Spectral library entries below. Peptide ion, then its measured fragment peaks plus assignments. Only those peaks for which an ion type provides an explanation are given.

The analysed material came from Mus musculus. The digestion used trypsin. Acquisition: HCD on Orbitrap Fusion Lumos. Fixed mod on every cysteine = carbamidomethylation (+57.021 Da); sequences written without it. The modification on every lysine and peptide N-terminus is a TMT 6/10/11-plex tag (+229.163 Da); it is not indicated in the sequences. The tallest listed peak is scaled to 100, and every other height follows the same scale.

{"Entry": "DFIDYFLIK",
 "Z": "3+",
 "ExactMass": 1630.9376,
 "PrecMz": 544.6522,
 "mz": [120.081, 136.076, 230.170, 345.197, 359.249, 376.276, 464.271, 489.360, 492.266, 577.355, 602.444, 605.350, 720.377, 749.513, 855.445, 883.440, 1002.514, 1030.508, 1143.592],
 "RelativeIntensity": [30, 20, 8, 7, 1, 43, 4, 48, 12, 2, 22, 8, 100, 4, 10, 38, 6, 14, 1],
 "ion": ["imm. F", "imm. Y", "intact tag", "b1", "y1-NH3", "y1", "a2", "y2", "b2", "a3", "y3", "b3", "b4", "y4", "a5", "b5", "a6", "b6", "b7"]}
Assignment confidence: 0.99

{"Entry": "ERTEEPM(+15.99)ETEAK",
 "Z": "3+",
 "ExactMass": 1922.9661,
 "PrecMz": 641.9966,
 "mz": [230.170, 359.210, 373.206, 376.276, 437.727, 447.313, 486.254, 576.356, 599.335, 620.664, 677.403, 728.378, 745.406, 788.435, 806.447, 846.451, 857.420, 874.447, 889.483, 986.535, 987.539],
 "RelativeIntensity": [49, 29, 29, 49, 63, 100, 31, 67, 13, 38, 71, 18, 18, 14, 39, 19, 57, 34, 19, 36, 43],
 "ion": ["intact tag", "b1", "b4++", "y1", "b5++", "y2", "b6++", "y3", "b3-NH3", "p-CH4SO+++", "y4", "b4-NH3", "b4", "y5-H2O", "y5", "a5", "b5-NH3", "b5", "y6-CH4SO", "y7-CH4SO", "y7-CH4SO isotope"]}
Assignment confidence: 0.99